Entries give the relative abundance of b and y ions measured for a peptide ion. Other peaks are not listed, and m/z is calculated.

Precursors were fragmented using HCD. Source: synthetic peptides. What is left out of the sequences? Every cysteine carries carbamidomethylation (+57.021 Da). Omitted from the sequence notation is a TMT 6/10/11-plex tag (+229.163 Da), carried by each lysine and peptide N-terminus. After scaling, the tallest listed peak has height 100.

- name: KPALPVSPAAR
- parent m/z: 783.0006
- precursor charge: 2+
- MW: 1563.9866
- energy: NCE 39
m/z, Intensität, Zuordnung
978.573, 100, y10
587.428, 79, b1
175.119, 33, y1
868.602, 23, b4
697.399, 19, y7
576.381, 16, b7 2+
414.246, 12, y4
532.865, 11, b6 2+
755.518, 10, b3
1151.755, 7, b7
501.278, 6, y5
1064.723, 6, b6
483.331, 5, b5 2+
1390.882, 5, b10
660.426, 4, b9 2+
810.483, 4, y8
246.156, 3, y2
684.481, 2, b2
881.520, 2, y9

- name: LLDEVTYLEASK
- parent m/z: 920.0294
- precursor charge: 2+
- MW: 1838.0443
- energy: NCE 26
m/z, Intensität, Zuordnung
571.365, 100, b3
1268.694, 81, y9
534.345, 44, y3
1040.583, 42, y7
799.476, 40, b5
343.254, 33, b1
1305.714, 33, b9
663.387, 32, y4
700.408, 31, b4
776.472, 31, y5
463.308, 27, y2
1496.805, 27, y11
456.338, 25, b2
900.524, 25, b6
939.535, 25, y6
1383.720, 25, y10
1176.671, 23, b8
1139.651, 21, y8
376.276, 20, y1
1063.587, 18, b7
1376.751, 13, b10
1463.783, 11, b11

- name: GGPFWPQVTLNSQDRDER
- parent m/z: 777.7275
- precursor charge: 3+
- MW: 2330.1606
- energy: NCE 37
m/z, Intensität, Zuordnung
304.162, 100, y2
588.334, 45, b4
774.414, 42, b5
175.119, 32, y1
288.148, 26, y4 2+
1014.510, 25, b16 2+
344.213, 12, b2
779.384, 10, y13 2+
287.192, 6, b1
419.188, 6, y3
999.525, 6, b7
575.290, 5, y4
1079.032, 4, b17 2+
441.266, 3, b3
872.424, 3, y14 2+
566.771, 2, y9 2+
617.295, 2, y10 2+
409.691, 1, y6 2+
453.207, 1, y7 2+
510.229, 1, y8 2+
666.829, 1, y11 2+
956.997, 1, b15 2+
994.485, 1, y16 2+
1022.995, 1, y17 2+
1098.593, 1, b8

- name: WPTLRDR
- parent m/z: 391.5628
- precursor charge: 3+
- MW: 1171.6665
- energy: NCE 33
m/z, Intensität, Zuordnung
379.219, 100, y6 2+
416.250, 87, b1
175.119, 62, y1
499.785, 30, b6 2+
290.146, 19, y2
614.350, 16, b3
757.432, 11, y6
442.271, 10, b5 2+
280.169, 8, y4 2+
223.627, 2, y3 2+
727.434, 2, b4
330.693, 1, y5 2+
513.302, 1, b2
559.331, 1, y4
660.379, 1, y5

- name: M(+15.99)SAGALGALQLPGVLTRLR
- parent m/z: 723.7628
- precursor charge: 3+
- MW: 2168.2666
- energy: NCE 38
m/z, Intensität, Zuordnung
456.293, 100, y8 2+
911.578, 96, y8
904.476, 48, b8
175.119, 36, y1
853.525, 33, y17 2+
663.333, 31, b5
897.041, 25, y18 2+
833.439, 20, b7
512.835, 19, y9 2+
697.436, 16, y13 2+
1017.560, 14, b9
1024.663, 13, y9
658.436, 12, y5
776.417, 11, b6
576.864, 10, y10 2+
377.206, 9, b1
633.406, 9, y11 2+
814.526, 8, y7
818.007, 8, y16 2+
288.203, 7, y2
592.296, 7, b4
1145.619, 6, b10
1152.721, 6, y10
668.925, 5, y12 2+
753.978, 5, y14 2+
535.275, 4, b3
545.352, 4, y4
329.722, 3, y5 2+
464.238, 3, b2
789.496, 3, y15 2+
222.656, 2, y3 2+
379.256, 2, y6 2+
444.304, 2, y3
757.504, 2, y6
941.543, 2, b17 2+
998.085, 2, b18 2+
1258.703, 2, b11
1265.805, 2, y11
273.180, 1, y4 2+
407.767, 1, y7 2+

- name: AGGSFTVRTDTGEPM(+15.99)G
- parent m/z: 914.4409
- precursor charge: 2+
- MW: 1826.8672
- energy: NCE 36
m/z, Intensität, Zuordnung
611.325, 100, b10 2+
754.881, 86, b13 2+
320.127, 44, y3
301.207, 32, b1
750.398, 18, b6
849.467, 18, b7
690.359, 16, b12 2+
803.407, 16, b14 2+
503.288, 15, b8 2+
649.351, 14, b5
1508.754, 13, b13
358.229, 11, b2
223.075, 10, y2
502.282, 10, b4
415.250, 9, b3
661.849, 7, b11 2+
1221.642, 5, b10
553.811, 4, b9 2+

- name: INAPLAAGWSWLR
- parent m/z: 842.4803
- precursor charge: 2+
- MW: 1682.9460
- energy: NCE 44
m/z, Intensität, Zuordnung
457.297, 100, b2
175.119, 75, y1
343.254, 65, b1
528.334, 53, b3
1156.626, 22, y10
738.471, 18, b5
809.508, 18, b6
937.567, 16, b8
1341.706, 13, y12
474.282, 11, y3
880.545, 11, b7
288.203, 9, y2
946.489, 9, y8
561.314, 8, y4
625.387, 7, b4
804.415, 7, y6
875.452, 7, y7
1227.663, 7, y11
747.394, 4, y5
1059.573, 4, y9
1210.678, 4, b10
1123.646, 2, b9
1509.842, 2, b12

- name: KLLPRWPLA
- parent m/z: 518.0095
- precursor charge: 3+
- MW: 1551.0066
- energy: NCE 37
m/z, Intensität, Zuordnung
407.302, 100, b3 2+
350.760, 54, b2 2+
739.425, 43, y6
294.218, 36, b1 2+
300.192, 27, y3
533.879, 18, b5 2+
965.593, 12, y8
486.271, 10, y4
852.509, 9, y7
455.828, 7, b4 2+
813.596, 7, b3
203.139, 6, y2
587.428, 4, b1
626.918, 3, b6 2+
642.372, 1, y5
675.445, 1, b7 2+

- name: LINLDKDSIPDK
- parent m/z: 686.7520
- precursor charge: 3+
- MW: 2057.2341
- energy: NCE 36
m/z, Intensität, Zuordnung
588.355, 100, y3
376.276, 75, y1
635.892, 63, b7 2+
630.882, 54, y7 2+
679.408, 45, b8 2+
798.492, 41, b5
343.254, 37, b1
735.950, 32, b9 2+
788.472, 29, y5
841.990, 27, b11 2+
858.501, 21, y11 2+
456.338, 20, b2
801.959, 17, y10 2+
570.381, 15, b3
701.440, 8, y4
903.498, 8, y6
683.465, 7, b4
688.395, 7, y8 2+
578.379, 6, b6 2+
744.937, 6, y9 2+
491.303, 5, y2
1470.893, 5, b9
1270.777, 4, b7
1357.809, 4, b8
294.681, 2, y3 2+
1260.756, 1, y7
1375.783, 1, y8

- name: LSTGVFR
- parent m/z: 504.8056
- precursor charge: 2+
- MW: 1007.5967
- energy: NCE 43
m/z, Intensität, Zuordnung
588.355, 100, b4
175.119, 89, y1
687.424, 36, b5
666.357, 26, y6
343.254, 24, b1
531.334, 16, b3
430.286, 15, b2
322.187, 10, y2
478.277, 10, y4
579.325, 8, y5
421.256, 3, y3

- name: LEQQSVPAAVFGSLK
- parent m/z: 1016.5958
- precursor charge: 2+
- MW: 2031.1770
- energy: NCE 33
m/z, Intensität, Zuordnung
1118.677, 100, y9
914.514, 72, b6
815.446, 51, b5
376.276, 35, y1
780.482, 32, y5
472.297, 28, b2
728.414, 24, b4
633.413, 23, y4
343.254, 20, b1
600.355, 19, b3
489.360, 13, y2
879.550, 13, y6
1304.778, 12, y11
576.392, 10, y3
950.587, 10, y7
1153.641, 9, b9
1252.710, 9, b10
1082.604, 8, b8
1217.745, 8, y10
1432.836, 5, y12
1021.624, 4, y8
1399.778, 4, b11
1560.895, 4, y13
1543.832, 3, b13
1011.567, 2, b7
1456.800, 2, b12
1656.916, 2, b14
1689.937, 2, y14